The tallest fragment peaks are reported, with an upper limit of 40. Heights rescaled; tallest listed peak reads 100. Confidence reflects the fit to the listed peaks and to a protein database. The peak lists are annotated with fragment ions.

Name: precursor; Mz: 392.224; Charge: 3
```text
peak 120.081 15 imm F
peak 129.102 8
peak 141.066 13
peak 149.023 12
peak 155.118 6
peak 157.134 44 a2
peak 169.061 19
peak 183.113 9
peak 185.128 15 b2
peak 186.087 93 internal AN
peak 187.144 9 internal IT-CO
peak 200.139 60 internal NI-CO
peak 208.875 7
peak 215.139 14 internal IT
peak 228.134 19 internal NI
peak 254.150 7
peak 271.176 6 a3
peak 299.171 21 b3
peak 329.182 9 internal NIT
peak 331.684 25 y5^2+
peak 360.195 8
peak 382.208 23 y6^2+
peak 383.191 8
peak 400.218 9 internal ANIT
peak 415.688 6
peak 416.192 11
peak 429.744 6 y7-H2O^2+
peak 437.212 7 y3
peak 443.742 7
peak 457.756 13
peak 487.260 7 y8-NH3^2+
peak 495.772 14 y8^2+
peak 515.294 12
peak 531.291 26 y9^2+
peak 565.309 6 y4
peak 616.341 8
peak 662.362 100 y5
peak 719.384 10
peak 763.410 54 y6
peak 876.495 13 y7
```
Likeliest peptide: LANITPKRDF
Match confidence: 0.99
PTMs: none; Molecular formula: C53H87N15O15; Calculated mass: 1173.6506 Da; Intensity explained: 79%; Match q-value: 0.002; Precursor neutral mass: 1173.650 Da; Cleavage: one end was not made by the enzyme

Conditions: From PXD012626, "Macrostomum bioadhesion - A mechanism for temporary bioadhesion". The sample is from Macrostomum lignano. Conditions of this sample: strain: DV1; material: adhesive footprints. The enzyme used for digestion was chymotrypsin. The mass spectrometer used was Q Exactive, with HCD as the fragmentation method.